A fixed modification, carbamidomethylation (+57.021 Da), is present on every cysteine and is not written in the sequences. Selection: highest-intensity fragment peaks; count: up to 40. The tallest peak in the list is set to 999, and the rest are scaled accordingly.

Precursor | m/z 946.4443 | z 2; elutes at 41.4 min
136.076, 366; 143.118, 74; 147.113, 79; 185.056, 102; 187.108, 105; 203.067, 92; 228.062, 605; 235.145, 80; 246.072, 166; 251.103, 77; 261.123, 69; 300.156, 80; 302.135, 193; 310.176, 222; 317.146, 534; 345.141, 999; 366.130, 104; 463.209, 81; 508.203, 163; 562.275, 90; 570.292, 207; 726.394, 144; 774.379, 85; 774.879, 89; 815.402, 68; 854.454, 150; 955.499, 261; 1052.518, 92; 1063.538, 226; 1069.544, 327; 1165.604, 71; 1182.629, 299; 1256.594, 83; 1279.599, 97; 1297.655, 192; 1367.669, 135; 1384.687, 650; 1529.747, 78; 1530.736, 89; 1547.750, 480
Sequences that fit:
- [Carbamyl]-SDVYSDLNTQRPYYK [secure, 99%]
Modified residues: carbamylation on the N-terminus | Calculated monoisotopic mass: 1890.8748 Da | Precursor error: -0.4 ppm | Backbone bonds with an ion: 12 of 14 | Species: Homo sapiens | Observed mass: 1890.874 Da
Fragment assignments: Y immonium 136.076 | y1 147.113 | internal SD-H2O 185.056 | internal SD 203.067 | b2-H2O 228.062 | b2 246.072 | internal YS 251.103 | internal PY 261.123 | y2 310.176 | a3 317.146 | b3 345.141 | internal YSD 366.130 | b4 508.203 | y4 570.292 | y5 726.394 | y12²⁺ 774.379 | y12²⁺ iso1 774.879 | y13-NH3²⁺ 815.402 | y6 854.454 | y7 955.499 | y8-NH3 1052.518 | y8 1069.544 | y9-NH3 1165.604 | y9 1182.629 | y10 1297.655 | y11-NH3 1367.669 | y11 1384.687 | y12-H2O 1529.747 | y12-NH3 1530.736 | y12 1547.750

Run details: Sample from Homo sapiens. The sample: clinical group: histologically normal; time: adult; material: monocytes; extract: basic reversed-phase peptide fractionation; method: basic reversed-phase fractionation, LTQ Orbitrap Elite; fraction: 20. The peptides result from digestion with trypsin. Acquired with HCD fragmentation.